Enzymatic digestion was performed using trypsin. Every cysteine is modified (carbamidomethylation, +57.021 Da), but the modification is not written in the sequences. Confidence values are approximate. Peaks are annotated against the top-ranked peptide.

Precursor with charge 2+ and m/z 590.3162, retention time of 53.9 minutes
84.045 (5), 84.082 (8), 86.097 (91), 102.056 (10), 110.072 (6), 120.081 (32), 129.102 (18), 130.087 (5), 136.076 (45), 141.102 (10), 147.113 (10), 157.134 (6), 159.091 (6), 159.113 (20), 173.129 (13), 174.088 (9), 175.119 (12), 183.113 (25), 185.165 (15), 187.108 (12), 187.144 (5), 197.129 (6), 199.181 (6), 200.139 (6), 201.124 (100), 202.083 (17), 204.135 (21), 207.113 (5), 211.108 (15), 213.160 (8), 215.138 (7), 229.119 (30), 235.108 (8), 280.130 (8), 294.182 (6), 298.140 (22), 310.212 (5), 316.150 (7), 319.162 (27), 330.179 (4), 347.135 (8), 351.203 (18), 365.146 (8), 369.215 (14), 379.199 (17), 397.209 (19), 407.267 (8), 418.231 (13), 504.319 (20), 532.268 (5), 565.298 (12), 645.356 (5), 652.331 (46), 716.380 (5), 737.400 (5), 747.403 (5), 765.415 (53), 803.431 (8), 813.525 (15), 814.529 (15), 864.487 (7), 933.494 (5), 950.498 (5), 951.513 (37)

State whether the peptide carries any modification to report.
No reportable modification.

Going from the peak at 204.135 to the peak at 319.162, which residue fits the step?
They sit 115.027 apart, and that matches aspartate (D) (residue mass 115.027).

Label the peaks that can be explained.
147.113 is y1; 204.135 is y2; 319.162 is y3; 418.231 is y4; 565.298 is y5; 652.331 is y6; 765.415 is y7; 864.487 is y8; 951.513 is y9; 229.119 is b2; 316.150 is b3; 129.102 is y1-H2O; 130.087 is y1-NH3; 187.108 is y2-NH3; 747.403 is y7-H2O; 211.108 is b2-H2O; 298.140 is b3-H2O; 397.209 is b4-H2O; 102.056 is a1; 201.124 is a2; 185.165 is VL-CO internal; 207.113 is SF-CO internal; 213.160 is VL internal; 235.108 is SF internal; 84.045 is immonium E-H2O; 84.082 is immonium K-NH3; 86.097 is immonium L/I; 120.081 is immonium F

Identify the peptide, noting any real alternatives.
EVSVLSFVDGK, probability 0.99

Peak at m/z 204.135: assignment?
For m/z 204.135, the assignment is y2: the last 2 residues (GK), charge 1+.